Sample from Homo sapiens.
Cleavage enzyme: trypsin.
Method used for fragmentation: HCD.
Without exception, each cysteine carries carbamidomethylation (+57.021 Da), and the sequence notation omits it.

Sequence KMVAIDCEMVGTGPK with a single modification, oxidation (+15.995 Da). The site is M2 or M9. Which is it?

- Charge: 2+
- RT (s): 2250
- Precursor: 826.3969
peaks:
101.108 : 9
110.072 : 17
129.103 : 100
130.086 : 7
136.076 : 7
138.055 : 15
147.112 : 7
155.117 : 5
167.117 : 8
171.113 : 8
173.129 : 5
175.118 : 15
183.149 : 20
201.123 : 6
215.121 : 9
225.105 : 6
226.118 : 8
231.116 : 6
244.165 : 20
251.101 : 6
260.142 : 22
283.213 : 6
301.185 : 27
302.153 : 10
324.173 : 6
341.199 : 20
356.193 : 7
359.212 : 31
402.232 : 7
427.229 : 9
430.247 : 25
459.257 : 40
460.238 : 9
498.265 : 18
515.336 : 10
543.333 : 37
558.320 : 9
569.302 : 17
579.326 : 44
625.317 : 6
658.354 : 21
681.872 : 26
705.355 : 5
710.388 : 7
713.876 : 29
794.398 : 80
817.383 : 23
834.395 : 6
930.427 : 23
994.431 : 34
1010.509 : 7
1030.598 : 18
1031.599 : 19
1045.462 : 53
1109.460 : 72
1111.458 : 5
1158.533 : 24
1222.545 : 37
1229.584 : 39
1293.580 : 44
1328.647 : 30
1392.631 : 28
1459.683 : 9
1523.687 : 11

M9 accounts for b5 at 543.333, y10 at 1109.460 and y12 at 1293.580, which M2 cannot do. M9 is the site: KMVAIDCEM[Oxidation]VGTGPK.

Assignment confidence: almost certain, 99%
Peak identities:
101.108 a1
129.103 y1-H2O
130.086 y1-NH3
147.112 y1
171.113 internal VA
231.116 internal MV
244.165 y2
260.142 b2
301.185 y3
302.153 internal MVA
341.199 b3-H2O
359.212 b3
402.232 y4
430.247 b4
459.257 y5
515.336 a5
543.333 b5
558.320 y6
658.354 b6
705.355 y7
794.398 precursor-CH4SO++
817.383 precursor-H2O++
834.395 y8
930.427 y9-CH4SO
994.431 y9
1045.462 y10-CH4SO
1109.460 y10
1222.545 y11
1229.584 y12-CH4SO
1293.580 y12
1328.647 y13-CH4SO
1392.631 y13
1459.683 y14-CH4SO
1523.687 y14